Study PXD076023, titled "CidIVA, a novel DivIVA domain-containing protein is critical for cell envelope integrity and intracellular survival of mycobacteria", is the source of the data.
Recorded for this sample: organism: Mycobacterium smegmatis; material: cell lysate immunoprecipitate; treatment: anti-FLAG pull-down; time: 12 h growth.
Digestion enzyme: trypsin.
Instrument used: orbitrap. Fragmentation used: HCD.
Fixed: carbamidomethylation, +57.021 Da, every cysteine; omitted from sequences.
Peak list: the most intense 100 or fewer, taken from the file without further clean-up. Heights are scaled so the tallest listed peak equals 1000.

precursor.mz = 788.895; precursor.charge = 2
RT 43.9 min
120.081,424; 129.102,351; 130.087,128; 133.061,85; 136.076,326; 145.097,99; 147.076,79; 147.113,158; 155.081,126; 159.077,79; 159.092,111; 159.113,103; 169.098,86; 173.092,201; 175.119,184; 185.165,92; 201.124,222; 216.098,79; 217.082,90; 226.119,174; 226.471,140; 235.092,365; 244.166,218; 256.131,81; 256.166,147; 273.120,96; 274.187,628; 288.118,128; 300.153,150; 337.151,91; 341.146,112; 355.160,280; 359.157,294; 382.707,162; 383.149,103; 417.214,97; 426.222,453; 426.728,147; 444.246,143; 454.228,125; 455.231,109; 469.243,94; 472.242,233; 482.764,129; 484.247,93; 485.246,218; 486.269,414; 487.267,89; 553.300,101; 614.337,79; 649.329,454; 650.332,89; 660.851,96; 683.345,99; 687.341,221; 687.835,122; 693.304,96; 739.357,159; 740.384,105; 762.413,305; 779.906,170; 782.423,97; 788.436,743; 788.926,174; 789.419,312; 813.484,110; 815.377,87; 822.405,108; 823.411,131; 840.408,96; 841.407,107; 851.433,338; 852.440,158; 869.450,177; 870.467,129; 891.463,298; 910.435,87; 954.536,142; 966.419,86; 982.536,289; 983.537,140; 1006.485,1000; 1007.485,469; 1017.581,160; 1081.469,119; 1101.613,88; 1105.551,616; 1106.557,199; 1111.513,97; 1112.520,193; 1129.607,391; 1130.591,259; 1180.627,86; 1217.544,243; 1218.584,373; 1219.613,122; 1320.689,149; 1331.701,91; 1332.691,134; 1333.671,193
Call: ATADLVDEIYPDVR
Est. probability: 0.99
Modified residues: none; Calculated monoisotopic mass: 1575.7781 Da; Cleavages seen: 11 of 13; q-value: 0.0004; Precursor neutral mass: 1575.775 Da
What each peak is:
136.08,imm Y
145.10,a2
155.08,b2-H2O
173.09,b2
175.12,y1
226.12,b3-H2O
274.19,y2
288.12,int(TAD)
300.15,int(ADL)
341.15,b4-H2O
359.16,b4
444.25,a5
454.23,b5-H2O
469.24,y4-NH3
472.24,b5
486.27,y4
553.30,b6-H2O
649.33,y5
650.33,y5 13C
762.41,y6
815.38,b8
891.46,y7
1006.49,y8
1007.49,y8 13C
1105.55,y9
1106.56,y9 13C
1333.67,y11